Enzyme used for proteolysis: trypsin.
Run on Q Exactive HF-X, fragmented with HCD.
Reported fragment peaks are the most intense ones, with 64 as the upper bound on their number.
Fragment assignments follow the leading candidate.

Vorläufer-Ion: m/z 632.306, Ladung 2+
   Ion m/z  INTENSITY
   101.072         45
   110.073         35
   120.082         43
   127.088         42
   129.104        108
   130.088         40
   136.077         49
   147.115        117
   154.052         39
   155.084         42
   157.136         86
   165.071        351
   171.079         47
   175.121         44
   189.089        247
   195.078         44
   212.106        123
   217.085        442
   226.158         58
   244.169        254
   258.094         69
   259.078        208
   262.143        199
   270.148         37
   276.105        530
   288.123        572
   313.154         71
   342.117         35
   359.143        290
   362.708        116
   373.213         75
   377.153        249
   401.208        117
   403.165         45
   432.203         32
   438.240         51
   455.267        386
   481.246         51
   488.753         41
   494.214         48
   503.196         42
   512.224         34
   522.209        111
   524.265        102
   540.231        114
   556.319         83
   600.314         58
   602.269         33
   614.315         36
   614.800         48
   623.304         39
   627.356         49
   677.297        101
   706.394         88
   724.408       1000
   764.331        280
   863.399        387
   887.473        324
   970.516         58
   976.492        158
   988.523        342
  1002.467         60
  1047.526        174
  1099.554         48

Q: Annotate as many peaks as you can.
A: 110.073 = Imm-H; 129.104 = y1-18; 130.088 = y1-17; 136.077 = Imm-Y; 147.115 = y1; 189.089 = a2; 217.085 = b2; 262.143 = y2; 288.123 = b3; 373.213 = a4; 401.208 = b4; 432.203 = y7^2+; 503.196 = internal SHYD; 524.265 = y9^2+; 623.304 = p-18^2+; 677.297 = y5; 764.331 = y6; 863.399 = y7; 976.492 = y8; 1002.467 = b9; 1047.526 = y9

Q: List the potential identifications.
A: {"SEAIVSHYDDK": 0.99}
Probably co-isolated: M(+15.99)QTYPATPNPK [z=2] - 244.169 = y2; 276.105 = b2; 377.153 = b3; 455.267 = y4; 556.319 = y5; 627.356 = y6; 724.408 = y7; 887.473 = y8; 988.523 = y9